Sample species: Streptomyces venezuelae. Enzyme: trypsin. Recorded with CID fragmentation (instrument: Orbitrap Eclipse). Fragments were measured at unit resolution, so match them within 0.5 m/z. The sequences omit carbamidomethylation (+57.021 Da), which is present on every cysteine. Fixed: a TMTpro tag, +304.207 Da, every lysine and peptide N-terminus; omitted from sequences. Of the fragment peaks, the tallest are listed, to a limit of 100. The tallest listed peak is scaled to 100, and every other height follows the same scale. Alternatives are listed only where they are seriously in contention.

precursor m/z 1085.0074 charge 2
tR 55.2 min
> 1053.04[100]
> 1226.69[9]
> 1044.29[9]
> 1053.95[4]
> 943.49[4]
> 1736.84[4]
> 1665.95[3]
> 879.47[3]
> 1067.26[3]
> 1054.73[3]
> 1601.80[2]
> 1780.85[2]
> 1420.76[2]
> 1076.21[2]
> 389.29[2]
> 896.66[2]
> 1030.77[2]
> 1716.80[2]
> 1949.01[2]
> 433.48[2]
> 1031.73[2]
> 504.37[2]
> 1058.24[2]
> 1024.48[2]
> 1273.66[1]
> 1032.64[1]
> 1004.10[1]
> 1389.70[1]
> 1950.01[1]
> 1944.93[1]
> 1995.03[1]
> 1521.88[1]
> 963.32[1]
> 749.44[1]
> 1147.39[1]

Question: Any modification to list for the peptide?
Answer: Yes, it bears oxidation on M11.

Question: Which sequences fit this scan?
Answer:
#1 QAGSTFSQDYM[Oxidation]EDTLR (confident)

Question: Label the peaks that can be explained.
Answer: {"y(3)": 389.29, "b(6)-NH3": 879.47, "b(6)": 896.66, "y(7)": 943.49, "precursor-H2O++": 1076.21, "b(9)": 1226.69, "y(10)": 1273.66, "b(10)": 1389.70, "y(11)": 1420.76, "y(15)": 1736.84, "b(13)": 1780.85, "b(15)": 1995.03}

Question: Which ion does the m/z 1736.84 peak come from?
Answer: The ion y(15) gives the peak at m/z 1736.84; it corresponds to the last 15 residues (AGSTFSQDYMEDTLR), charge 1+.

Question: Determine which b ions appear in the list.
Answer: b6, b9, b10, b13 and b15.

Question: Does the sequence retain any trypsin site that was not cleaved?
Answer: No missed cleavages.